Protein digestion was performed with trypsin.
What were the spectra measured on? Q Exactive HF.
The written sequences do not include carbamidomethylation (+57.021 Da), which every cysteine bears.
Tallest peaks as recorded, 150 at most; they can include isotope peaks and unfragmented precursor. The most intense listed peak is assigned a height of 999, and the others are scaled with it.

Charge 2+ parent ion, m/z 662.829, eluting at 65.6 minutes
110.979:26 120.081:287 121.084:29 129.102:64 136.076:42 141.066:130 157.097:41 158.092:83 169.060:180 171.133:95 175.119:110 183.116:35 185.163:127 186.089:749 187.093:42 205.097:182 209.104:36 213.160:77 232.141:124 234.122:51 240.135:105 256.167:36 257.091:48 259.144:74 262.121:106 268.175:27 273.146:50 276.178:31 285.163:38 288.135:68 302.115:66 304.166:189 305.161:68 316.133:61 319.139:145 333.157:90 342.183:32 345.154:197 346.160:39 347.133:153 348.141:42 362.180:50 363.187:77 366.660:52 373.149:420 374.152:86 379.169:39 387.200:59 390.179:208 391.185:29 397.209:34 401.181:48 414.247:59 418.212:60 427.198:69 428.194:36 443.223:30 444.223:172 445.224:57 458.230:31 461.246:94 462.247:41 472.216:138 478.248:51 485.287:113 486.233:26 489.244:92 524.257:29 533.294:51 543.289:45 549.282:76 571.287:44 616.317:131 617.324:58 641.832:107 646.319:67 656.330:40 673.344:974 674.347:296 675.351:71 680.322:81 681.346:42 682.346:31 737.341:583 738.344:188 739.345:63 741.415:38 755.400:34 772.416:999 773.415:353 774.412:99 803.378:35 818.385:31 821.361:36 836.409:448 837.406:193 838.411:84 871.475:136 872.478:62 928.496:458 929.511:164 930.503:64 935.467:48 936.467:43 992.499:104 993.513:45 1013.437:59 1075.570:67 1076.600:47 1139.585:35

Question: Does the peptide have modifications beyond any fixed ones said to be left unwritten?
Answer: The answer is yes: oxidation on M11.

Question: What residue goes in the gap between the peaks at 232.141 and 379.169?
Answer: Measured gap 147.028 versus residue mass 147.035: a match to methionine (M) with oxidation.

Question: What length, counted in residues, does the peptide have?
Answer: Residue count: 13.

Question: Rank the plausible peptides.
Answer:
  ANFGVVGMAVM(ox)GR: strong
  ANFGVVGM(ox)AVMGR: very weak

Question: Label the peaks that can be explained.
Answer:
772.416	y8-CH4SO
673.344	y7-CH4SO
186.089	b2
737.341	y7
836.409	y8
373.149	b4-NH3
773.415	y8-CH4SO M+1
674.347	y7-CH4SO M+1
120.081	Imm-F
390.179	b4
837.406	y8 M+1
304.166	internal FGV
738.344	y7 M+1
169.060	b2-NH3
319.139	internal NFG
472.216	b5-NH3
232.141	y2
485.287	y5-CH4SO
175.119	y1
992.499	y10
774.412	y8-CH4SO M+2
489.244	b5
333.157	b3
374.152	b4-NH3 M+1
838.411	y8 M+2
158.092	a2
680.322	y6
549.282	y5
675.351	y7-CH4SO M+2
288.135	internal VGM
305.161	a3
1075.570	y11-CH4SO
739.345	y7 M+2
316.133	b3-NH3
418.212	internal NFGV
414.247	y4-CH4SO
478.248	y4
362.180	a4
935.467	y9
571.287	b6-NH3
936.467	y9 M+1
187.093	b2 M+1
379.169	y3
256.167	internal GVV
1139.585	y11
391.185	b4 M+1
121.084	Imm-F M+1

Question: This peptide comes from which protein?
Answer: 6-phosphogluconate dehydrogenase, decarboxylating (gnd, A0A0H2ZLA5, Streptococcus pneumoniae), residues 4 to 16.

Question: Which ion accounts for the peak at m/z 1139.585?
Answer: The identity of the m/z 1139.585 peak is y11: the last 11 residues (FGVVGMAVMGR), charge 1+.

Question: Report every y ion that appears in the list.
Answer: y1, y2, y3, y4, y5, y6, y7, y8, y9, y10 and y11.